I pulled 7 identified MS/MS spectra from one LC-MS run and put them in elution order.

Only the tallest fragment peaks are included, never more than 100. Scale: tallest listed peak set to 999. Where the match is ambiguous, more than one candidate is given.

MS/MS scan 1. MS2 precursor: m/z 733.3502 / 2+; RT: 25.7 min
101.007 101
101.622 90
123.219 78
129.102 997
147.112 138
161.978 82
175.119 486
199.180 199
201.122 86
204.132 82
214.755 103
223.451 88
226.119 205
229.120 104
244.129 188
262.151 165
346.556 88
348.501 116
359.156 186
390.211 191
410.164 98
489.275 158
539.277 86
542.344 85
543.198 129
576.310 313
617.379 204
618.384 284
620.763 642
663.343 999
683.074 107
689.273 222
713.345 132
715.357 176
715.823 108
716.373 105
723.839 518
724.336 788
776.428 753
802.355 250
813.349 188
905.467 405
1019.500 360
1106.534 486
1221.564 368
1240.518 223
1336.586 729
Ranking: {"KDDSNELSSVQSR picked at isotope +1": "99%"}
Formula: C57H97N19O26
Calculated monoisotopic mass: 1463.6852 Da
Backbone bonds with an ion: 12 of 12
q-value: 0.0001
Stretches of unproven order: none
Fragment ions: {"175.119": "y1", "201.122": "internal LS", "226.119": "b2-18", "244.129": "b2", "262.151": "y2", "359.156": "b3", "390.211": "y3", "489.275": "y4", "543.198": "b5-17", "576.310": "y5", "663.343": "y6", "689.273": "b6", "723.839": "parent-18^2", "724.336": "parent-17^2", "776.428": "y7", "802.355": "b7", "905.467": "y8", "1019.500": "y9", "1106.534": "y10", "1221.564": "y11", "1336.586": "y12"}

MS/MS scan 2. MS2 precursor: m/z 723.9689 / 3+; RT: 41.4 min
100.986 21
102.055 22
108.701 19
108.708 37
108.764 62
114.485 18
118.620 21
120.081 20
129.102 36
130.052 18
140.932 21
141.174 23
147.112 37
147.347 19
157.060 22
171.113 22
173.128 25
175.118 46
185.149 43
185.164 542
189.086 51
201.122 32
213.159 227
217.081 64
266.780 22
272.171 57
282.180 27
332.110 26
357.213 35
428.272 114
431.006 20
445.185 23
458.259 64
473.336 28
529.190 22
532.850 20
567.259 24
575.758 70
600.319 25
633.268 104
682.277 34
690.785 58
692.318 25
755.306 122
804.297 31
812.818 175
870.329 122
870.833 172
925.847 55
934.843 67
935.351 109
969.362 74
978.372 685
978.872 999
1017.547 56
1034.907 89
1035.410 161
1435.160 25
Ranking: {"VLSEDDEDDEEEYGDRPR picked at isotope +2": "99%"}
Formula: C87H130N24O41
Calculated monoisotopic mass: 2166.8825 Da
Backbone bonds with an ion: 12 of 17
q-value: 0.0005
Stretches of unproven order: S3-E4, E10-Y13, G14-D15
Fragment ions: {"102.055": "imm(E)", "173.128": "internal LS-28", "175.118": "y1", "185.164": "a2", "189.086": "internal SE-28", "201.122": "internal LS", "213.159": "b2", "217.081": "internal SE", "272.171": "y2", "282.180": "b3-18", "332.110": "internal SED", "428.272": "y3", "575.758": "y9^2", "600.319": "y5", "633.268": "y10^2", "682.277": "y11-17^2", "690.785": "y11^2", "755.306": "y12^2", "812.818": "y13^2", "870.329": "y14^2", "870.833": "y14^2 M+1", "925.847": "y15-18^2", "969.362": "y16-18^2", "978.372": "y16^2", "978.872": "y16^2 M+1", "1034.907": "y17^2", "1035.410": "y17^2 M+1"}

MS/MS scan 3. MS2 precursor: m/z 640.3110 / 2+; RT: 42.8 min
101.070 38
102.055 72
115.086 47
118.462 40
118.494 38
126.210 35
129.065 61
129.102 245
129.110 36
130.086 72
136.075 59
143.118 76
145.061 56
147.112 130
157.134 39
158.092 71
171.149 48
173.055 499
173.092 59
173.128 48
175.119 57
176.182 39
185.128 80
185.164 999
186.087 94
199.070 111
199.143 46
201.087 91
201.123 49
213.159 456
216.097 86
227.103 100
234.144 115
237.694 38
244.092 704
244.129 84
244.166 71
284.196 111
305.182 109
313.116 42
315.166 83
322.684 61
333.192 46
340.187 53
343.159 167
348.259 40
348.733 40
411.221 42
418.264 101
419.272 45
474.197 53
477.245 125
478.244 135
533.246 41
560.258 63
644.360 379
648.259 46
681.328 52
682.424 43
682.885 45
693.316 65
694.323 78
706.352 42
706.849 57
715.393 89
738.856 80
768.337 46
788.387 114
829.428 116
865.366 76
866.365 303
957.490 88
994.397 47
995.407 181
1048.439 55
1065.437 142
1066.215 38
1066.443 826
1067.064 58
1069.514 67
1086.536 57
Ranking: {"VIAEGDTDGSWK picked at isotope +2": "90%"}
Formula: C55H84N14O21
Calculated monoisotopic mass: 1276.5935 Da
Backbone bonds with an ion: 7 of 11
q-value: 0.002
Stretches of unproven order: V1-I2, G5-D6, T7-D8, G9-S10
Fragment ions: {"102.055": "imm(E)", "129.102": "y1-18", "130.086": "y1-17", "147.112": "y1", "185.164": "a2", "213.159": "b2", "284.196": "b3", "333.192": "y2", "477.245": "y4", "693.316": "y6", "694.323": "y6 M+1", "865.366": "y8", "866.365": "y8 M+1", "994.397": "y9", "995.407": "y9 M+1", "1065.437": "y10", "1066.443": "y10 M+1"}

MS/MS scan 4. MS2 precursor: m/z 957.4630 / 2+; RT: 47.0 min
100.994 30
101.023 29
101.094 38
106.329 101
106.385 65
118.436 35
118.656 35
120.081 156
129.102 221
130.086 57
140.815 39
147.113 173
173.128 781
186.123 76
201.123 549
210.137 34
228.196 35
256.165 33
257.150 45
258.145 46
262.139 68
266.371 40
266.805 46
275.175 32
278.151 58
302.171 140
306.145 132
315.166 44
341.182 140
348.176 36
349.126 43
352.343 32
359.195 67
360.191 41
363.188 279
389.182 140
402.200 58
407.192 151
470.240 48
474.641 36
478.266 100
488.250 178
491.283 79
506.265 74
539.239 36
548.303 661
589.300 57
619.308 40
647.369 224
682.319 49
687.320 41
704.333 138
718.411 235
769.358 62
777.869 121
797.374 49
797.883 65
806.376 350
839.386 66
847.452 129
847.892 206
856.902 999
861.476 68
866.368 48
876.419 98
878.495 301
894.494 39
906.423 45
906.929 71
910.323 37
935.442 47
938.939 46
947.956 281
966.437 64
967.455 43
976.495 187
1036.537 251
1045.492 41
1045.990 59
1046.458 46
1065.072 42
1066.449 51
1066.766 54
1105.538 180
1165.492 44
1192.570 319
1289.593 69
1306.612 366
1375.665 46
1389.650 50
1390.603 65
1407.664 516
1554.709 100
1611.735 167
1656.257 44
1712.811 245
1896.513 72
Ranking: {"TVTGFTNSEEEAVGKTDK picked at isotope +1": "99%"}
Formula: C80H129N21O33
Calculated monoisotopic mass: 1911.9062 Da
Backbone bonds with an ion: 17 of 17
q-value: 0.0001
Stretches of unproven order: none
Fragment ions: {"120.081": "imm(F)", "129.102": "y1-18", "130.086": "y1-17", "147.113": "y1", "173.128": "a2", "186.123": "internal GK", "201.123": "b2", "258.145": "internal VTG", "262.139": "y2", "302.171": "b3", "306.145": "internal TGF", "341.182": "b4-18", "359.195": "b4", "363.188": "y3", "402.200": "internal GKTD", "407.192": "internal TGFT", "478.266": "a5", "488.250": "b5-18", "491.283": "y4", "506.265": "b5", "548.303": "y5", "589.300": "b6-18", "647.369": "y6", "704.333": "y13^2", "718.411": "y7", "769.358": "y14-17^2", "777.869": "y14^2", "797.374": "y15-18^2", "806.376": "y15^2", "847.452": "y8", "847.892": "y16-18^2", "856.902": "y16^2", "906.423": "y17^2", "906.929": "y17^2 M+1", "947.956": "parent-18^2", "976.495": "y9", "1105.538": "y10", "1192.570": "y11", "1289.593": "y12-17", "1306.612": "y12", "1389.650": "y13-18", "1407.664": "y13", "1554.709": "y14", "1611.735": "y15", "1712.811": "y16"}

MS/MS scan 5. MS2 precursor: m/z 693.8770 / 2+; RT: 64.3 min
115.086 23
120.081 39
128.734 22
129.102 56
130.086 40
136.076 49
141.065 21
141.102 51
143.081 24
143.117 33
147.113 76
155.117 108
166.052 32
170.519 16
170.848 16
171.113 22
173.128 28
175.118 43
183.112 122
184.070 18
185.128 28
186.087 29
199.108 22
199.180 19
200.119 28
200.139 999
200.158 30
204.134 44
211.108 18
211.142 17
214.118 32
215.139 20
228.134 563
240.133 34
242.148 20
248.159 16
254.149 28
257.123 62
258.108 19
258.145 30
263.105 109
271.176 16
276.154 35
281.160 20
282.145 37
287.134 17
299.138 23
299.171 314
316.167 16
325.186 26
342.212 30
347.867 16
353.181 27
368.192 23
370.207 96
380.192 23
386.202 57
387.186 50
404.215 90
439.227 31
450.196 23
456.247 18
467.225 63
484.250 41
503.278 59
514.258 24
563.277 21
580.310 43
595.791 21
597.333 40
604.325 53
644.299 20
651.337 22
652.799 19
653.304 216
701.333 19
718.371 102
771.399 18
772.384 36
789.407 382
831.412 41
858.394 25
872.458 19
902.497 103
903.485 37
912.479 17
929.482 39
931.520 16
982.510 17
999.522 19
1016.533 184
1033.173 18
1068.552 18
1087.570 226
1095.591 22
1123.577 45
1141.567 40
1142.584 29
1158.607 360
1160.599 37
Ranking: {"NIAANIANTVQEK picked at isotope +1": "99%"}
Formula: C58H100N18O21
Calculated monoisotopic mass: 1384.7310 Da
Backbone bonds with an ion: 11 of 12
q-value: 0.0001
Stretches of unproven order: N1-I2
Fragment ions: {"115.086": "internal AA-28", "129.102": "y1-18", "130.086": "y1-17", "143.081": "internal AA", "147.113": "y1", "185.128": "internal IA", "186.087": "internal AN", "200.139": "a2", "211.108": "b2-17", "228.134": "b2", "257.123": "internal AAN", "258.108": "internal QE", "258.145": "y2-18", "271.176": "a3", "276.154": "y2", "281.160": "b3-18", "282.145": "b3-17", "287.134": "internal ANT", "299.171": "b3", "342.212": "a4", "353.181": "b4-17", "370.207": "b4", "386.202": "y3-18", "387.186": "y3-17", "404.215": "y3", "467.225": "b5-17", "484.250": "b5", "503.278": "y4", "580.310": "b6-17", "597.333": "b6", "604.325": "y5", "718.371": "y6", "771.399": "y7-18", "772.384": "y7-17", "789.407": "y7", "902.497": "y8", "1016.533": "y9", "1087.570": "y10", "1158.607": "y11"}

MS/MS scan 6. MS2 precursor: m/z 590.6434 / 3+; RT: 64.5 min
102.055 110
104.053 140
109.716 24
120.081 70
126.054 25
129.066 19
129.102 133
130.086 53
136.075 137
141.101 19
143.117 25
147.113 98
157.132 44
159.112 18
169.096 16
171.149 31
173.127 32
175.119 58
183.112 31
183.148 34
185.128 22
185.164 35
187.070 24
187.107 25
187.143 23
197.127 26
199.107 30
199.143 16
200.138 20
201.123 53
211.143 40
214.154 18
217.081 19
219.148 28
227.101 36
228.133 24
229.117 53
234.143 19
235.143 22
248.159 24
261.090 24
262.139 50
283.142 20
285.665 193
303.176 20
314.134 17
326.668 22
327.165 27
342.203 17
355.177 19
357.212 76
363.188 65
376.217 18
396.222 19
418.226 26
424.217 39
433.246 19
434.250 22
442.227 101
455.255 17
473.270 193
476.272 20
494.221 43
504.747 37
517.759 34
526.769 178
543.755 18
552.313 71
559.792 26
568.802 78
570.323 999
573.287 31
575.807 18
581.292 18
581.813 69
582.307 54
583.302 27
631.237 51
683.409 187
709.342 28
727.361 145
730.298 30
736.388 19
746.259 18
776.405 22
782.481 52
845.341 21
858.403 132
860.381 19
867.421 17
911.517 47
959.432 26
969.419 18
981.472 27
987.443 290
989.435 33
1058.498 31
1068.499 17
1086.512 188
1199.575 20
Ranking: {"KIDPESGMEVLPPTGAK picked at isotope +1": "99%"}
Formula: C77H129N19O26S
Calculated monoisotopic mass: 1767.9077 Da
Backbone bonds with an ion: 11 of 16
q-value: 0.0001
Stretches of unproven order: K1-D3, P4-E5, S6-G7, T14-G15
Fragment ions: {"102.055": "imm(E)", "104.053": "imm(M)", "129.066": "internal GA", "129.102": "y1-18", "130.086": "y1-17", "147.113": "y1", "183.148": "internal LP-28", "199.107": "internal PT", "200.138": "y2-18", "201.123": "y2-17", "211.143": "internal LP", "217.081": "internal ES", "227.101": "internal PE", "228.133": "y5-18^2", "229.117": "internal ID", "261.090": "internal ME", "285.665": "y6^2", "314.134": "internal PES", "326.668": "b6-18^2", "327.165": "b6-17^2", "342.203": "y7^2", "355.177": "b7-18^2", "357.212": "b3", "376.217": "y4", "424.217": "internal PPTGA", "455.255": "y5-18", "473.270": "y5", "494.221": "b9^2", "543.755": "b10^2", "552.313": "y6-18", "570.323": "y6", "583.302": "b5", "631.237": "internal PESGME", "683.409": "y7", "709.342": "b7-18", "727.361": "b7", "776.405": "b15^2", "782.481": "y8", "858.403": "b8", "911.517": "y9", "969.419": "b9-18", "987.443": "b9", "1068.499": "b10-18", "1086.512": "b10", "1199.575": "b11"}

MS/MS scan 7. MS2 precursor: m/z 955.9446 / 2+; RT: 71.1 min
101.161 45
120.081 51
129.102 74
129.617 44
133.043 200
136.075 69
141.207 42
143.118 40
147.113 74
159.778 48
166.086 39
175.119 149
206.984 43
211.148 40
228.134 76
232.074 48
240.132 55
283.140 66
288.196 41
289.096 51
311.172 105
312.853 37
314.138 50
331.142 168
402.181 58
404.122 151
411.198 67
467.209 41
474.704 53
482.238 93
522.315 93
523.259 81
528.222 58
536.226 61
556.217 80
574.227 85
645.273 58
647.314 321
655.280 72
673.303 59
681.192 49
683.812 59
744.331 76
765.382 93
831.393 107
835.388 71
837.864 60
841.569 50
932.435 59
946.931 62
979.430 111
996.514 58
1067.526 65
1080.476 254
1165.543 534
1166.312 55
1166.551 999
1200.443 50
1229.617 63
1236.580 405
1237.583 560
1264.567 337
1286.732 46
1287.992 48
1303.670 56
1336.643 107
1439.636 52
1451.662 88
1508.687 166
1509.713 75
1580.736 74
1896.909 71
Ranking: {"GLC[+57.0215]AGDVAPSTDLEYNAR picked at isotope +2": "90%"}
Formula: C79H125N23O30S
Calculated monoisotopic mass: 1907.8683 Da
Backbone bonds with an ion: 8 of 17
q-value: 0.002
Stretches of unproven order: G1-C3, G5-D6, P9-D12, L13-E14, Y15-A17
Fragment ions: {"133.043": "imm(C(cam))", "136.075": "imm(Y)", "143.118": "a2", "175.119": "y1", "289.096": "internal C[+57.0215]AG", "331.142": "b3", "402.181": "b4", "404.122": "internal C[+57.0215]AGD", "523.259": "y4", "556.217": "b6-18", "574.227": "b6", "655.280": "b7-18", "744.331": "b8", "765.382": "y6", "1165.543": "y10", "1166.551": "y10 M+1", "1236.580": "y11", "1237.583": "y11 M+1"}

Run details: Sample organism: Marchantia polymorpha. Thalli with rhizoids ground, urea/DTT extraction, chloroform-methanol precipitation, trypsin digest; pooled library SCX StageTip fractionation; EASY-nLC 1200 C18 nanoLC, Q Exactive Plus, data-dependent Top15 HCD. Recorded for this sample: run type: fraction series; material: thallus with rhizoids; pooled conditions: Tak-1, Tak-2, Mpfer-1, Mpmri-1; extract: strong cation exchange fractionation; fraction: SCX fraction 5. enzyme=trypsin. MS instrument: Q Exactive Plus | fragmentation: HCD.